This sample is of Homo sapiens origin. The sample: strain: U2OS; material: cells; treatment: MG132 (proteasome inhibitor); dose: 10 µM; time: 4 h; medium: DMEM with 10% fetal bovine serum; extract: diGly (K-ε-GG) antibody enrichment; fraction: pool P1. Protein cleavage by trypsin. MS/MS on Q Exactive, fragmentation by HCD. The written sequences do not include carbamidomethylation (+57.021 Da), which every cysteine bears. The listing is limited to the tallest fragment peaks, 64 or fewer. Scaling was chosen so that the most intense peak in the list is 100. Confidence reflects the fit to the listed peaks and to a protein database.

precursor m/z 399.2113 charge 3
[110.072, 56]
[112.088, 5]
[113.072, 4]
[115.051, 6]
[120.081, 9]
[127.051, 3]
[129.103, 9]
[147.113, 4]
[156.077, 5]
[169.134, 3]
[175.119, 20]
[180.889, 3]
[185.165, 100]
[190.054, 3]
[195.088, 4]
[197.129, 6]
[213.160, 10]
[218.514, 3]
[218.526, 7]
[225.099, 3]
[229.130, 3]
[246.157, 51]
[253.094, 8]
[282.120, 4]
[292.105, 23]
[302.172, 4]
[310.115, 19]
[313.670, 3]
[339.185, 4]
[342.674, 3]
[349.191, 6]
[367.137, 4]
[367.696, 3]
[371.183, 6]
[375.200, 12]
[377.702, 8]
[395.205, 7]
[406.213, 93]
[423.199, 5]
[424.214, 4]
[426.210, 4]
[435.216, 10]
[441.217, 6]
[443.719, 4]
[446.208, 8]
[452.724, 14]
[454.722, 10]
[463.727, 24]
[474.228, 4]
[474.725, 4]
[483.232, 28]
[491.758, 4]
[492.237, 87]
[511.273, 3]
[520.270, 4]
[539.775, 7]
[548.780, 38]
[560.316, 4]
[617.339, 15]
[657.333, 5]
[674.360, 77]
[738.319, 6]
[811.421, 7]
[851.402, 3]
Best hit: VIGDHGK(gg)EAR (very strong)
Modifications: a diglycine remnant of ubiquitin on K7
Elemental formula: C49H82N18O17
Precursor error: +1.3 ppm
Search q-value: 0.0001
Source protein: Asparagine synthetase domain-containing protein 1 (ASNSD1, Q9NWL6)
Protein positions: 540-549
Residues the ladder does not order: none
Peak labels: y(1) +R (175.119); y(2) +A (246.157); y(3) +E (375.200); y(4) +K(gg) (617.339); y(5) +G (674.360); y(6) +H (811.421); y(6)++ (406.213); y(7)++ +D (463.727); y(8)++ +G (492.237); y(9)++ +I (548.780); b(2) +VI (213.160); y(2)-NH3 (229.130); y(5)-NH3 (657.333); y(7)-H2O++ (454.722); y(8)-H2O++ (483.232); y(9)-H2O++ (539.775); a(2) (185.165); int(HG) (195.088); int(DH-CO) (225.099); int(DH) (253.094); int(GDH) (310.115); int(GDHG) (367.137); int(IGDH) (423.199); imm H (110.072); imm R-NH3 (112.088)